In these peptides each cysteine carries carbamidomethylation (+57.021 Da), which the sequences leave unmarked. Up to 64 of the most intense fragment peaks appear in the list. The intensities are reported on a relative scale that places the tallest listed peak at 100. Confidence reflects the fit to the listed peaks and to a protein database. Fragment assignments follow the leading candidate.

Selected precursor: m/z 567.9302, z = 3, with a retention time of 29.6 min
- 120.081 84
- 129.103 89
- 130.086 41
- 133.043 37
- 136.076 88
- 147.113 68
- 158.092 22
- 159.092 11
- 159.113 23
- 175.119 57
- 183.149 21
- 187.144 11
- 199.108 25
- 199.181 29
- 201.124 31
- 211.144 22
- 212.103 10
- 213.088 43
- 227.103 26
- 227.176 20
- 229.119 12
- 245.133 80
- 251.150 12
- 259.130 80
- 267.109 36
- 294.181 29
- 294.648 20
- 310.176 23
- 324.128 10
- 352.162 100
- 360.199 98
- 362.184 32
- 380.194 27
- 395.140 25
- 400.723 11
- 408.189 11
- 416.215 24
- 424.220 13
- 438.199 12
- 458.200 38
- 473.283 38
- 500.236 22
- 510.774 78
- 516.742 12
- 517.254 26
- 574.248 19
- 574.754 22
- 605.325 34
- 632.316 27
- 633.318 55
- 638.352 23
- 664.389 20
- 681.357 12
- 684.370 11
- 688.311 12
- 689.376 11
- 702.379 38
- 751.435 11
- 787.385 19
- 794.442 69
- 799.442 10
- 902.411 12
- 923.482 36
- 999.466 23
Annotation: 120.081 (Imm-F); 129.103 (y1-H2O); 130.086 (y1-NH3); 133.043 (Imm-C(cam)); 136.076 (Imm-Y); 147.113 (y1); 259.130 (b4++); 267.109 (b2); 294.181 (y2); 294.648 (b5++); 324.128 (int(HAD)); 352.162 (b6++); 362.184 (b3-H2O); 380.194 (b3); 395.140 (int(CAY)); 458.200 (b8++); 500.236 (y8++); 517.254 (b4); 688.311 (y5); 787.385 (y6); 902.411 (y7); 999.466 (y8)
Rank 1: HELHADPDVCAYFK
Confidence in the match: almost certain
Mods: only the fixed ones
Chemical formula: C76H108N20O23S
Calculated mass: 1700.7617 Da
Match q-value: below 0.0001
Protein: Transmembrane protein 87B (Tmem87b, Q8BKU8)
Protein's organism: Mus musculus
Stretches of unproven order: H1-E2, C10-Y12

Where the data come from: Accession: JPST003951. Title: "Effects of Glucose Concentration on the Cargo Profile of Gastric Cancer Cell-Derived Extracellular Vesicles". This one is from Mus musculus. Conditions of this sample: strain: GAN-KP gastric cancer cells; material: extracellular vesicles from conditioned medium. The protease used was trypsin. Instrument: Q Exactive.